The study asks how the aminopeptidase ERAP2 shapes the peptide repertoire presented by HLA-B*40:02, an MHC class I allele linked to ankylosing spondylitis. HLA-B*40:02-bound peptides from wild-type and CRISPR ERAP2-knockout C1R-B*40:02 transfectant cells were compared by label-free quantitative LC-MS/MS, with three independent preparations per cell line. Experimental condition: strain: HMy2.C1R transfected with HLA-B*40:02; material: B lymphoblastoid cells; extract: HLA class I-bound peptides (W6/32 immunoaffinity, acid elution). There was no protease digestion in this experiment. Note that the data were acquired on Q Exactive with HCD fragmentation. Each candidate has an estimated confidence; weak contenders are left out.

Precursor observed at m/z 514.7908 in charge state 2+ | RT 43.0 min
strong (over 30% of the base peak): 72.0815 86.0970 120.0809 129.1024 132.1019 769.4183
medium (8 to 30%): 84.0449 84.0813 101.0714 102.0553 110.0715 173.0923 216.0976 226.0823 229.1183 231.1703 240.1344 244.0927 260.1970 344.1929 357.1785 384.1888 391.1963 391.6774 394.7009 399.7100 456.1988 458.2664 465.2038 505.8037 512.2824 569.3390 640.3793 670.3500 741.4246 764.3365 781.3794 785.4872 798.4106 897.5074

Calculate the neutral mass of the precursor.
The calculation (m/z − 1.00728) × 2 returns 1027.567 Da.

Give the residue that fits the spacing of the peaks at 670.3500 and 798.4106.
It works out to 128.0606, which fits glutamine (Q) (residue mass 128.0586).

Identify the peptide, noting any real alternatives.
* NELKGQQVL (98%)

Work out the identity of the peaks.
ion	m/z
y1	132.1019
y2	231.1703
y7	785.4872
b2	244.0927
b3	357.1785
b6	670.3500
b7	798.4106
b7++	399.7100
y8-NH3	897.5074
b2-H2O	226.0823
b7-NH3	781.3794
b7-NH3++	391.1963
a2	216.0976
imm V	72.0815
imm E-H2O	84.0449
imm K-NH3	84.0813
imm L/I	86.0970
imm Q	101.0714
imm E	102.0553

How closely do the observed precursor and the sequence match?
The calculated m/z comes out at 514.7904, for an error of +0.8 ppm.

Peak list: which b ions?
b2, b3, b6 and b7.

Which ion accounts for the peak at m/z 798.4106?
For m/z 798.4106, the assignment is b7: the first 7 residues (NELKGQQ), charge 1+.

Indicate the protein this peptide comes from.
Transcriptional activator Myb (MYB, P10242), residues 307 to 315.